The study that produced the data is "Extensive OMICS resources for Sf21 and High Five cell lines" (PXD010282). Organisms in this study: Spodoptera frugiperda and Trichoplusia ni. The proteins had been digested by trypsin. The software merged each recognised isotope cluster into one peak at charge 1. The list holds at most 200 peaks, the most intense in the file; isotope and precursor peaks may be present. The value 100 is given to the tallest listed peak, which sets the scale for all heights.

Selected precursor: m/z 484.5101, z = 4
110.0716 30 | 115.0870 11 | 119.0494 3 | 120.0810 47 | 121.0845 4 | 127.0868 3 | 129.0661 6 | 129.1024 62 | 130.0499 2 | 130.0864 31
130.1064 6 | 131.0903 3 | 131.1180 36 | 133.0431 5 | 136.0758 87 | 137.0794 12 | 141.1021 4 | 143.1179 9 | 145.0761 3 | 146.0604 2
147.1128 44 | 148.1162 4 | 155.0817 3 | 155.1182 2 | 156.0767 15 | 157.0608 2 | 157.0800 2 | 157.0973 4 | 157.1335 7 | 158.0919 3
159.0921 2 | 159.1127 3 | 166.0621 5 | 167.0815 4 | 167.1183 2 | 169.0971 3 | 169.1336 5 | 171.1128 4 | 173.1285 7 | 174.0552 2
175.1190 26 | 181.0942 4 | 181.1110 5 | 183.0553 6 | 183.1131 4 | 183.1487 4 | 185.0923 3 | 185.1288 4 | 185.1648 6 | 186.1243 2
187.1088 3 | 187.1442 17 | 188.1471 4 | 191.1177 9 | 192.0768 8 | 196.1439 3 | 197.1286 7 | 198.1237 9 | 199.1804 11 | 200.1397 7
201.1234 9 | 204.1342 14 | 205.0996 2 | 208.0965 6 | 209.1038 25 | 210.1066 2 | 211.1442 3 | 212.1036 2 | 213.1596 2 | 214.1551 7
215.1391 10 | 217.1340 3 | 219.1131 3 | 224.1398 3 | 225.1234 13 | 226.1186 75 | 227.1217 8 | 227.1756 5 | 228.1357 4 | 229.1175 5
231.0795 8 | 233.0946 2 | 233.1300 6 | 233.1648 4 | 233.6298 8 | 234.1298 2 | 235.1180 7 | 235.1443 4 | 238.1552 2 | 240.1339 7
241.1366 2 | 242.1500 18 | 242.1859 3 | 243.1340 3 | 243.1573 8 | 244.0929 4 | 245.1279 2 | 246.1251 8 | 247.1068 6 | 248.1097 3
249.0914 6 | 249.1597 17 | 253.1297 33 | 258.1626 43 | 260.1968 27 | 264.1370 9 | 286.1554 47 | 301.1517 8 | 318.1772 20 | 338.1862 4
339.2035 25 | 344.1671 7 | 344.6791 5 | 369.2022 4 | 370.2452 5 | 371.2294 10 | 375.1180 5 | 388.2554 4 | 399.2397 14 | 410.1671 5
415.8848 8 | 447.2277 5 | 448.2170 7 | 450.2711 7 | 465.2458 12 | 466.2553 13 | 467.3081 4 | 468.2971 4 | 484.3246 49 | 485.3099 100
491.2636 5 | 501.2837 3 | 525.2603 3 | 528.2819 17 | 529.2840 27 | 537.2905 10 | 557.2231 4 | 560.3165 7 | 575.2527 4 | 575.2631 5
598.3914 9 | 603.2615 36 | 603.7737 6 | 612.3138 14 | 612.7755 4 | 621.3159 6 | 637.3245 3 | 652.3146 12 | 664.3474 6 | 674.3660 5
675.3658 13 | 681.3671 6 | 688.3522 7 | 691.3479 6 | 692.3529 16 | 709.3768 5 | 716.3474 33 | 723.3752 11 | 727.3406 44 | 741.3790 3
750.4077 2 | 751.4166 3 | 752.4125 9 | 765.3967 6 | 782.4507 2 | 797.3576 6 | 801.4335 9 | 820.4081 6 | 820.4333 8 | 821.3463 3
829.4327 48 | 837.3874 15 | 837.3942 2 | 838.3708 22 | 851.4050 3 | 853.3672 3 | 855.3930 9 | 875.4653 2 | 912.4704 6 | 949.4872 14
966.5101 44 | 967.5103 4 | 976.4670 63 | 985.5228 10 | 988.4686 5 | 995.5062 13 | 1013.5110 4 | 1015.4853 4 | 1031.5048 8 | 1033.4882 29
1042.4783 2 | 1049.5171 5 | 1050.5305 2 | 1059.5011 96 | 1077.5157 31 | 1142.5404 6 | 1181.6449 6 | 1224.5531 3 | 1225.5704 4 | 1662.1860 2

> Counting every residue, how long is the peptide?
A total of 16 residues.

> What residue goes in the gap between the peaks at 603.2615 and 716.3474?
The interval measures 113.0859 and matches leucine or isoleucine (L/I), residue mass 113.0841.

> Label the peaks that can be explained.
147.1128,y1 +K
260.1968,y2 +I
388.2554,y3 +Q
243.1573,y4 2+ +P
598.3914,y5 +L
209.1038,b2 +AH
603.2615,b5 +QEH
716.3474,b6 +I
829.4327,b7 +I
976.4670,b8 +M(ox)
1077.5157,b9 +T
1224.5531,b10 +M(ox)
612.7755,b10 2+
129.1024,y1-H2O
130.0864,y1-NH3
242.1859,y2-H2O
370.2452,y3-H2O
371.2294,y3-NH3
912.4704,b8-CH4SO
1013.5110,b9-CH4SO
1059.5011,b9-H2O
603.7737,b10-H2O 2+
181.1110,a2
688.3522,a6
801.4335,a7
1049.5171,a9
339.2035,internal LPQ
110.0716,imm. H
130.1064,y1-H2O isotope
131.0903,y1-NH3 isotope
148.1162,y1 isotope
210.1066,b2 isotope

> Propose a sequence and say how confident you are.
AHQEHIIM(ox)TM(ox)ILPQIK - almost certain, 99%

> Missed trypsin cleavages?
None.

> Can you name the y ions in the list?
y1, y2, y3, y4 and y5.

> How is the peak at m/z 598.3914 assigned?
Peak at m/z 598.3914, assigned y5: the last 5 residues (LPQIK), charge 1+.